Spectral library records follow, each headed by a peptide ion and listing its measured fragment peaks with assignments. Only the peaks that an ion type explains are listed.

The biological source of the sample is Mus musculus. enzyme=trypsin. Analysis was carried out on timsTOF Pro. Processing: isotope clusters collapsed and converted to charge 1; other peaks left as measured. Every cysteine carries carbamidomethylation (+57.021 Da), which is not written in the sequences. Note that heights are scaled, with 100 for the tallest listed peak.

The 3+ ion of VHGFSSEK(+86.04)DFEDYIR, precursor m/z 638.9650
695.336|100% (y(5))
842.402|99% (y(6))
1073.482|96% (b(9))
1055.483|43% (b(9)-H2O)
958.471|42% (b(8))
744.328|41% (b(7))
566.293|38% (y(4))
1349.601|34% (b(11))
957.430|32% (y(7))
666.800|23% (b(11)-NH3++)
1627.685|23% (b(13))
441.223|20% (b(4))
1171.552|15% (y(8))
451.269|15% (y(3))
610.785|14% (b(10)++)
237.135|12% (b(2))
421.703|11% (y(6)++)
824.396|11% (y(6)-H2O)
1202.538|10% (b(10)-H2O)
577.285|8% (y(8)-H2O++)
471.224|7% (b(8)-NH3++)
Confidence in the match: strong, 90%

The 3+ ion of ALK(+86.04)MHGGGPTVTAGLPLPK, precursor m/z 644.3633
1931.071|100% (prec)
796.487|51% (y(8))
695.446|51% (y(7))
624.406|41% (y(6))
1236.638|36% (b(12))
1218.631|22% (b(12)-H2O)
1018.511|20% (b(10)-H2O)
1135.592|19% (b(11))
895.554|17% (y(9))
1117.588|17% (b(11)-H2O)
1036.521|16% (b(10))
1307.682|10% (b(13))
1746.966|9% (y(17))
1477.761|7% (b(15))
567.391|6% (y(5))
454.299|6% (y(4))
518.771|5% (b(10)++)
838.420|5% (b(8))
778.479|5% (y(8)-H2O)
530.300|5% (b(4))
673.840|3% (b(14)-H2O++)
399.257|3% (b(3))
Confidence in the match: strong, 90%

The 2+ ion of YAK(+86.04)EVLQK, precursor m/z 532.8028
1064.595|100% (prec)
830.494|31% (y(6))
616.365|15% (y(5))
901.536|13% (y(7))
449.233|9% (b(3))
451.270|5% (y(7)++)
677.342|5% (b(5))
790.434|4% (b(6))
258.143|2% (y(2)-NH3)
660.325|2% (b(5)-NH3)
207.110|2% (a(2))
578.282|1% (b(4))
Confidence in the match: strong, 90%